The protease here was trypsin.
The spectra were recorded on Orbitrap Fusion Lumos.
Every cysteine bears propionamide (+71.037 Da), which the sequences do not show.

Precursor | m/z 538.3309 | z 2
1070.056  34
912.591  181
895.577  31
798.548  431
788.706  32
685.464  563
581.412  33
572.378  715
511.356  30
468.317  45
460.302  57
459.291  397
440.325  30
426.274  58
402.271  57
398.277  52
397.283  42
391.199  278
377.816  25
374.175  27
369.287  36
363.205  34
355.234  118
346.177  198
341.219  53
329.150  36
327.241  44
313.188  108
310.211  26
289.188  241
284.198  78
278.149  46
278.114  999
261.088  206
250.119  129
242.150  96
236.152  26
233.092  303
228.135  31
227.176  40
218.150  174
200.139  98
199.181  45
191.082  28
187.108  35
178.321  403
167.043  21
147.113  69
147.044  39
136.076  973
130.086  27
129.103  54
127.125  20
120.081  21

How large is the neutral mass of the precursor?
From (m/z − 1.00728) × 2 we get 1074.647 Da.

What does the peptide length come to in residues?
Length: 10 residues.

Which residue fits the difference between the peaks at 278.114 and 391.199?
The gap is 113.085, which matches leucine or isoleucine (L/I), residue mass 113.084.

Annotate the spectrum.
y1 +K = 147.113 | y2 +A = 218.150 | y3 +A = 289.188 | y4 +L = 402.271 | y5 +G = 459.291 | y6 +L = 572.378 | y7 +L = 685.464 | y8 +L = 798.548 | y9 +N = 912.591 | b2 +YN = 278.114 | b3 +L = 391.199 | y1-H2O = 129.103 | y1-NH3 = 130.086 | y2-H2O = 200.139 | b2-NH3 = 261.088 | b3-NH3 = 374.175 | a2 = 250.119 | a3 = 363.205 | int. LL-CO = 199.181 | int. LL = 227.176 | int. NL = 228.135 | int. GLA = 242.150 | int. LLG = 284.198 | int. GLAA = 313.188 | int. NLL = 341.219 | int. LGLA = 355.234 | int. LLLG = 397.283 | immonium Y = 136.076

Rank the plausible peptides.
YNLLLGLAAK (prob. 99%)

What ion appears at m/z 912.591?
The m/z 912.591 peak is y9, meaning the last 9 residues (NLLLGLAAK), charge 1+.

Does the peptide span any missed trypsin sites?
No, none.

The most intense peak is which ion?
What appears at m/z 278.114 is b2, namely the first 2 residues (YN), charge 1+.